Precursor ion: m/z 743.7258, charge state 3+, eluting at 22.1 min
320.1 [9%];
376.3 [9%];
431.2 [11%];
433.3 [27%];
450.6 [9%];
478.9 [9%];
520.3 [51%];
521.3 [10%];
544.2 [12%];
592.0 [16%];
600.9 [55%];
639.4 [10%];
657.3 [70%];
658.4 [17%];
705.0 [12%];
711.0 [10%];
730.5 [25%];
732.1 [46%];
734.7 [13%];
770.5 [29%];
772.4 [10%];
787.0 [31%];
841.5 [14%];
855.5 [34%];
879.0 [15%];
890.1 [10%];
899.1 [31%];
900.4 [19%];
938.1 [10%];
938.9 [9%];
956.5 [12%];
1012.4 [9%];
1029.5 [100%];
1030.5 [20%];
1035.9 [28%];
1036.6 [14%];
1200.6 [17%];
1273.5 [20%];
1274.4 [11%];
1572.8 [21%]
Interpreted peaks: 376.3: y1 | 433.3: y2 | 478.9: y6++ | 520.3: y3 | 521.3: y3 isotope | 544.2: b3 | 592.0: y8-H2O++ | 600.9: y8++ | 639.4: y4-H2O | 657.3: y4 | 730.5: b10++ | 770.5: y5 | 772.4: b5 | 855.5: b12++ | 879.0: y13++ | 890.1: b13-H2O++ | 899.1: b13++ | 956.5: y6 | 1012.4: b7-NH3 | 1029.5: b7 | 1030.5: b7 isotope | 1200.6: y8 | 1273.5: b9 | 1274.4: b9 isotope | 1572.8: b11
Interpretation: (tmt)-NEANNQEPFWLHSGK(tmt) [near certain, 99%]
Mods: a TMT 6/10/11-plex tag on the N-terminus and a TMT 6/10/11-plex tag on K15
Elemental formula: C94[13C]8H151N25[15N]2O29
Calculated mass: 2228.1380 Da
Error: +7.9 ppm
Intensity explained: 72%
Protein match: Inorganic triphosphatase (ygiF, P30871)
Residues: 418-432
Taxon: Escherichia coli
Observed mass: 2228.156 Da

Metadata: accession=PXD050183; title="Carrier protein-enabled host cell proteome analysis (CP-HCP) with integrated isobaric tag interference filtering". Material from Escherichia coli was analysed. The sample: strain: DH5-alpha; material: cell lysate digest; medium: LB broth. Proteolysis: trypsin. Setup: Orbitrap Fusion, CID. Fragments were measured at unit resolution, so match them within 0.5 m/z.